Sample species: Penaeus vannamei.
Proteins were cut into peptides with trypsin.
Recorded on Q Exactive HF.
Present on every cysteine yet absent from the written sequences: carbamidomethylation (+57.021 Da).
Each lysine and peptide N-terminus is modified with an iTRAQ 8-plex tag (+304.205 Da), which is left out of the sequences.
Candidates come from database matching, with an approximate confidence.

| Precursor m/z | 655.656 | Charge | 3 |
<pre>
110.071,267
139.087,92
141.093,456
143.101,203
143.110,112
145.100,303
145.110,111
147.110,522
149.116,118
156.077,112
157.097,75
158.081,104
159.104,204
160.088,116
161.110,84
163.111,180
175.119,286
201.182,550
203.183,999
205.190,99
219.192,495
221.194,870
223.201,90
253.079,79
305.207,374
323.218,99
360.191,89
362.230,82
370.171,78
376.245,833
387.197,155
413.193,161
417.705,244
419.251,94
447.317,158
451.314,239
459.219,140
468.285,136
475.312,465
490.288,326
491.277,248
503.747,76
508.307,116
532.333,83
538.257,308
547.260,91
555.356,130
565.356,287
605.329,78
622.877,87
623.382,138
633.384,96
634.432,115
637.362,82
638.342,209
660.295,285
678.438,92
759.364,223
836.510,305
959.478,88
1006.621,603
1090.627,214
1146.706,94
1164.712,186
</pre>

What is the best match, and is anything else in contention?
YHNDTASIVGSEPDR (prob. 0.99)

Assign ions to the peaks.
110.07 [immonium H], 175.12 [y1], 360.19 [b3 2+], 370.17 [y3-NH3], 387.20 [y3], 417.71 [b4 2+], 459.22 [b5-H2O 2+], 503.75 [b6 2+], 538.26 [b7-H2O 2+], 547.26 [b7 2+], 605.33 [b2], 660.30 [y6], 759.36 [y7], 959.48 [y9]

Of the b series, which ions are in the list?
b2, b3, b4, b6 and b7.

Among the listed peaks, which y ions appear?
y1, y3, y6, y7 and y9.

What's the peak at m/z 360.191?
m/z 360.191: b3 2+, the first 3 residues (YHN), charge 2+.

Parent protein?
Probable methylcrotonoyl-CoA carboxylase beta chain, mitochondrial (C7M84_013639, A0A3R7M697), residues 23 to 37.